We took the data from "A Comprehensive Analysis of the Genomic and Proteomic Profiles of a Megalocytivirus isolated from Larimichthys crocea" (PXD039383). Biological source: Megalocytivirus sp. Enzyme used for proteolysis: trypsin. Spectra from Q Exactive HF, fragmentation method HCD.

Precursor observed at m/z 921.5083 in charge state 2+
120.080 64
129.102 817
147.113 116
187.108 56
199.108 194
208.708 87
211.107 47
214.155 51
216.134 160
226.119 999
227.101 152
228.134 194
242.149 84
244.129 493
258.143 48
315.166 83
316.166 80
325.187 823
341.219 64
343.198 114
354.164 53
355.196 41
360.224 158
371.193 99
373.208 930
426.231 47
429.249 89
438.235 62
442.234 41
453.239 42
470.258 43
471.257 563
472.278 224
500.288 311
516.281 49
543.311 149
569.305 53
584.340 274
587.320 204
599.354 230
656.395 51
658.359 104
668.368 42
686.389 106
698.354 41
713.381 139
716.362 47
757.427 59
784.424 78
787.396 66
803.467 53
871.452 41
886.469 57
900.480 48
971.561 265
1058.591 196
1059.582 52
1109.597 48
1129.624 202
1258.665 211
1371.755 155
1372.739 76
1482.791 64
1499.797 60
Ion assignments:
147.11: y1 +K
373.21: y3 +PE
472.28: y4 +V
543.31: y5 +A
656.40: y6 +L
803.47: y7 +F
971.56: y9 +PA
1058.59: y10 +S
1129.62: y11 +A
1258.67: y12 +E
1371.76: y13 +L
686.39: y13++
1499.80: y14 +Q
244.13: b2 +[Carbamidomethyl]-VS
343.20: b3 +V
471.26: b4 +Q
584.34: b5 +L
713.38: b6 +E
784.42: b7 +A
871.45: b8 +S
258.14: y2-H2O
355.20: y3-H2O
1482.79: y14-NH3
226.12: b2-H2O
325.19: b3-H2O
129.10: a1
216.13: a2
187.11: internal SV
199.11: internal PE-CO
214.16: internal QL-CO
227.10: internal PE
228.13: internal VQ
242.15: internal QL
315.17: internal SVQ
316.17: internal PAF
341.22: internal VQL
371.19: internal QLE
429.25: internal PAFL
470.26: internal VQLE
500.29: internal PAFLA
599.35: internal PAFLAV
120.08: imm(F)
Rank 1: [Carbamidomethyl]-VSVQLEASPAFLAVPEK
Confidence in the match: moderate, 75%
Competing matches: something else (very low, 25%)
Observed mass: 1841.002 Da